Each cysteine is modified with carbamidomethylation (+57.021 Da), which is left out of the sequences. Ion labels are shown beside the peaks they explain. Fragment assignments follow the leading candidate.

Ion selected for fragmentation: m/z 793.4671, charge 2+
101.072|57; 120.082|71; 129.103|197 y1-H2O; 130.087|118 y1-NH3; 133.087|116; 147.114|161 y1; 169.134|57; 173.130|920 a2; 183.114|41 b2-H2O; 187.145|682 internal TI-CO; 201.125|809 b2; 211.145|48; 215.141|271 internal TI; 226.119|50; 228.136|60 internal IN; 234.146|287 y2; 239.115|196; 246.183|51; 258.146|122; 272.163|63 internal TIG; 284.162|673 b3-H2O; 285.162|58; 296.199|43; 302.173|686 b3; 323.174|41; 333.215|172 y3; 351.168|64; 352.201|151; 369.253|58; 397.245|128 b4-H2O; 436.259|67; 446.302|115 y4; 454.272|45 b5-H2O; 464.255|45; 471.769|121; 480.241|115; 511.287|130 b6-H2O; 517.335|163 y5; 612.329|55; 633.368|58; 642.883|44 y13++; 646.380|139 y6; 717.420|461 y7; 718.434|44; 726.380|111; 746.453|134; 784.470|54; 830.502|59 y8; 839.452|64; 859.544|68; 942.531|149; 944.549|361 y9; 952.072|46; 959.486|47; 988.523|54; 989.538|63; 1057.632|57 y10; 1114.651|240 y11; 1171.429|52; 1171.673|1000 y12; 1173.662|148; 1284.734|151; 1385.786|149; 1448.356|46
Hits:
  TVTIGGINIAEALVSK (confident, 99%)
Modifications: none
Elemental formula: C70H124N18O23
Backbone bonds with an ion: 14 of 15
Source protein: Staphylococcal nuclease domain-containing protein 1 (SND1, Q7KZF4)
Protein's organism: Homo sapiens
Neutral mass: 1584.920 Da
Residues the ladder does not order: T1-V2

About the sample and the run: Origin (species): Homo sapiens. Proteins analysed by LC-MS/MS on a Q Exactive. Sample conditions: method: Q Exactive, LC-MS/MS. Precursor fragmentation: HCD.